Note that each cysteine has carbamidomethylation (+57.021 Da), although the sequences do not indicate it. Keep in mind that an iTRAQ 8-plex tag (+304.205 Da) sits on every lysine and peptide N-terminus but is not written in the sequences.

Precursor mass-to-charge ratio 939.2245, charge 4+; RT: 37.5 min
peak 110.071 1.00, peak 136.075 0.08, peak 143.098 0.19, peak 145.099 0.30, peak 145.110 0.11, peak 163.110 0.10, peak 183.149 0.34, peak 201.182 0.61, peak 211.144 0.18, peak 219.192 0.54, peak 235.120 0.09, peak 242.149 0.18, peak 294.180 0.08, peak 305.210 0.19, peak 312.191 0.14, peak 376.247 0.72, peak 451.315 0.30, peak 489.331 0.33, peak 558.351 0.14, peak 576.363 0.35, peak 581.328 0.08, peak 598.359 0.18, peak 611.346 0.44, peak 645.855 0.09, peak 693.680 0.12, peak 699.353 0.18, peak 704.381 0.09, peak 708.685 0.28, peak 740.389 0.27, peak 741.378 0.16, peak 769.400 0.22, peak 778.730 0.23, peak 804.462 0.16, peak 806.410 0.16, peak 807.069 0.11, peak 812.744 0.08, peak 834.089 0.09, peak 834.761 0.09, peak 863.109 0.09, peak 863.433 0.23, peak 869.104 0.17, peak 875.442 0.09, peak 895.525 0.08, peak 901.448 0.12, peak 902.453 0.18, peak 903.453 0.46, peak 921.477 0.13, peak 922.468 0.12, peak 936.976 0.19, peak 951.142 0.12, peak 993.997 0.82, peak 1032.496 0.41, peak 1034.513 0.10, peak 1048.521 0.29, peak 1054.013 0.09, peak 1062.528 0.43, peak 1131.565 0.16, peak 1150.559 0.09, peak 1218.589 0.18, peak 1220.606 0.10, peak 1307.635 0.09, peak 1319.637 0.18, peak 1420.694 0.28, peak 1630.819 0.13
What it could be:
1. ALSPMPVCRPECVANHPITTSVEYECK, probability 0.99
Mods: only the fixed ones
Formula: C147[13C]14H261N43[15N]2O49S4
Calculated monoisotopic mass: 3752.8608 Da
Precursor mass error: +2.2 ppm
Explained intensity: 65%
Backbone bonds with an ion: 17 of 26
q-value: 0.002
Protein's organism: Penaeus vannamei
What each peak is:
- 451.315: y1
- 611.346: y2
- 740.389: y3
- 903.453: y4
- 1032.496: y5
- 1131.565: y6
- 1218.589: y7
- 1319.637: y8
- 1420.694: y9
- 1630.819: y11
- 376.247: b1
- 489.331: b2
- 576.363: b3
- 804.462: b5
- 901.448: b13(2+)
- 936.976: b14(2+)
- 993.997: b15(2+)
- 1062.528: b16(2+)
- 708.685: b16(3+)
- 778.730: b18(3+)
- 951.142: b23(3+)
- 1048.521: b25(3+)
- 875.442: y12-H2O(2+)
- 558.351: b3-H2O
- 1054.013: b16-NH3(2+)
- 183.149: int PI-CO
- 211.144: int PI
- 235.120: int HP
- 294.180: int PIT-H2O
- 312.191: int PIT
- 110.071: Imm-H
- 136.075: Imm-Y
- 305.210: tag ion

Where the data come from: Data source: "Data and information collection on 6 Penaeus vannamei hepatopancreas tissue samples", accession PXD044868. In terms of species, the sample is from Penaeus vannamei. Experimental condition: material: hepatopancreas; treatment: white spot syndrome virus infection; time: 12 h post infection. Protein digestion was performed with trypsin. Data were collected on Q Exactive HF.